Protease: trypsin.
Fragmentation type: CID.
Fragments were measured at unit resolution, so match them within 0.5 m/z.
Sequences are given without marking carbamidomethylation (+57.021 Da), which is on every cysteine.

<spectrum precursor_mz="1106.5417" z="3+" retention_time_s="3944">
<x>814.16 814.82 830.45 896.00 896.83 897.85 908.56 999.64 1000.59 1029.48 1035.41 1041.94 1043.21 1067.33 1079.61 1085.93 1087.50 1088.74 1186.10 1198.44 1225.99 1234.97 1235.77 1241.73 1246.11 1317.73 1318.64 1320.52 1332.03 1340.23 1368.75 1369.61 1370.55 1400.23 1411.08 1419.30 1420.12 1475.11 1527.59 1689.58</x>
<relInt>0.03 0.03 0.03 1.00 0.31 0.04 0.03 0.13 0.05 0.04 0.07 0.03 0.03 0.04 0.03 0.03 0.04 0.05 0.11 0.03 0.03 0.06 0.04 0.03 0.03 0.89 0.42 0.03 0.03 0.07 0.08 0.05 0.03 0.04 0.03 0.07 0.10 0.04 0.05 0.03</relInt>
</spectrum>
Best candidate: VDHQTGPIVWGEPGTN[+0.9840]GQHAFYQLIHQGTK as its M+1 isotope
Assignment confidence: 0.65
Alternative assignments: VDHQTGPIVWGEPGTNGQHAFYQ[+0.9840]LIHQGTK as its M+1 isotope (prob. 0.10); VDHQ[+0.9840]TGPIVWGEPGTNGQHAFYQLIHQ[+0.9840]GTK (prob. 0.05)
Measured neutral mass: 3316.603 Da (M+1 peak)
Annotated peaks under the best match: 1087.50 is y9 | 999.64 is y18++ | 1234.97 is y22++ | 1340.23 is y24++ | 1368.75 is y25++ | 1419.30 is y26++ | 1689.58 is b16 | 1041.94 is b20++ | 1317.73 is b24++